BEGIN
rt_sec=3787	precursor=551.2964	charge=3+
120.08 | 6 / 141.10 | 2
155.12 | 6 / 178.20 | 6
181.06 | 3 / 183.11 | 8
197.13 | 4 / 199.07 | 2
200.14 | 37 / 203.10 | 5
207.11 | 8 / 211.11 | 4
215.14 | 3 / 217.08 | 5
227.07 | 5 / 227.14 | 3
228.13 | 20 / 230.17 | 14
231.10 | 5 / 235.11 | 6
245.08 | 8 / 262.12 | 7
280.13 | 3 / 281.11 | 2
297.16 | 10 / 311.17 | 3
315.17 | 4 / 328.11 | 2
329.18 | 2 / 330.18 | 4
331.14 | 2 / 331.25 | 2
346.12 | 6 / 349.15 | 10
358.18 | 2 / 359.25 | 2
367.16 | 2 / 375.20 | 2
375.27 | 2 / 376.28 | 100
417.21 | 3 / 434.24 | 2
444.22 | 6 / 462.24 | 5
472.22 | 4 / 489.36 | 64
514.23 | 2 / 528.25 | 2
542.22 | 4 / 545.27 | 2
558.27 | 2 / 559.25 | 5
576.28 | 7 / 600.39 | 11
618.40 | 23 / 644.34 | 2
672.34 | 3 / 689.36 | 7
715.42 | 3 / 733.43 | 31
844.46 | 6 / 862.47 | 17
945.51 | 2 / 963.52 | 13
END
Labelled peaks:
y1 +K(tmt): 376.28
y2 +L: 489.36
y3 +E: 618.40
y4 +D: 733.43
y5 +E: 862.47
y6 +T: 963.52
b2 +NL: 228.13
b3 +S: 315.17
b4 +F: 462.24
b5 +N: 576.28
b6 +I: 689.36
y1-NH3: 359.25
y3-H2O: 600.39
y4-H2O: 715.42
y5-H2O: 844.46
y6-H2O: 945.51
b2-NH3: 211.11
b3-H2O: 297.16
b4-H2O: 444.22
b5-H2O: 558.27
b5-NH3: 559.25
b6-NH3: 672.34
a2: 200.14
a4: 434.24
internal-IT-H2O: 197.13
internal-TE-CO: 203.10
internal-SF-CO: 207.11
internal-IT: 215.14
internal-ED-CO: 217.08
internal-ED-H2O: 227.07
internal-TE: 231.10
internal-SF: 235.11
internal-ED: 245.08
internal-FN: 262.12
internal-NIT-H2O: 311.17
internal-TED-H2O: 328.11
internal-NIT: 329.18
internal-SFN-H2O: 331.14
internal-TED: 346.12
internal-SFN: 349.15
internal-FNI: 375.20
Imm-F: 120.08
cleaved tag: 230.17
Call: NLSFNITEDELK(tmt)
Estimated probability: 99%
Theoretical neutral mass: 1650.8668 Da; Share of listed intensity explained: 88%; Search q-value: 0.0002; From protein: Nucleolin (Ncl, P09405); Residues: 401-412; Species: Mus musculus; Neutral mass: 1650.867 Da

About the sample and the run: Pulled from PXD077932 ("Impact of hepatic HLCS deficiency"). This one is from Mus musculus. Experimental condition: run type: fraction series; material: liver; genotype: Hlcs floxed; time: 24 h fasted; tmt mix: eGFP-injected control and iCre-injected Hlcs liver knockout; fraction: 19. The protease used was trypsin. Instrument: Orbitrap Fusion Lumos, HCD.